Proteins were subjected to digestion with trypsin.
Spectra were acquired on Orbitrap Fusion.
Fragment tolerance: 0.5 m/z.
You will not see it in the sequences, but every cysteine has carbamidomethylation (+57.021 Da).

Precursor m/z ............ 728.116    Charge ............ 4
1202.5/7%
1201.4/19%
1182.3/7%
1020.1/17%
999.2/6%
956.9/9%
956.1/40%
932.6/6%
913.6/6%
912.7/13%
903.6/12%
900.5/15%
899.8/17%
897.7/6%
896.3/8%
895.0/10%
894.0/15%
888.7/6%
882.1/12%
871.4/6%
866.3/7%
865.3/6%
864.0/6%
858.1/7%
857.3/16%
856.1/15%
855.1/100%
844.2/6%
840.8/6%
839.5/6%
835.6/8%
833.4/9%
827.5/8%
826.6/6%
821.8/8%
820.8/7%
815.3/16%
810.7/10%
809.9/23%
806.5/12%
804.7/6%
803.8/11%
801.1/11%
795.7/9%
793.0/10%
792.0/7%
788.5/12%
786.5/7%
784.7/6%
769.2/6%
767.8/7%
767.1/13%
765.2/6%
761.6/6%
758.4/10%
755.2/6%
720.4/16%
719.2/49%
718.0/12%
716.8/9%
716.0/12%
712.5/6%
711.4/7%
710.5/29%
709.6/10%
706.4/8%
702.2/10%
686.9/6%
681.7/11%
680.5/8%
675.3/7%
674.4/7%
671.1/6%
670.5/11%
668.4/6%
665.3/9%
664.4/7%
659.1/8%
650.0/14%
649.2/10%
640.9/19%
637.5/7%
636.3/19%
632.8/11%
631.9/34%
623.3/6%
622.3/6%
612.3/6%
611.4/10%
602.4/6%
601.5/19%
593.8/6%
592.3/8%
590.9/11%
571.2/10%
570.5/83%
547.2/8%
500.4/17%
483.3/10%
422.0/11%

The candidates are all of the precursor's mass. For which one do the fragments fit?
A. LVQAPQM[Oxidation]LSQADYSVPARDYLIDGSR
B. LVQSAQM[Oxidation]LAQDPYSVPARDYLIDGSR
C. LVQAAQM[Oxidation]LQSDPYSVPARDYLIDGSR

LVQAAQM[Oxidation]LQSDPYSVPARDYLIDGSR, listed as C.

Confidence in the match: 0.99
Peak annotations: 483.3: b5 | 547.2: y5 | 570.5: y15^3 | 611.4: b6 | 631.9: y11^2 or y17-H2O^3 | 758.4: b7 | 806.5: y14^2 | 809.9: y21^3 | 855.1: y15^2 | 871.4: b8 | 912.7: y16^2 | 956.1: y17^2 | 1020.1: y18^2 | 1182.3: b21^2 | 1201.4: b11 | 1202.5: b11 iso1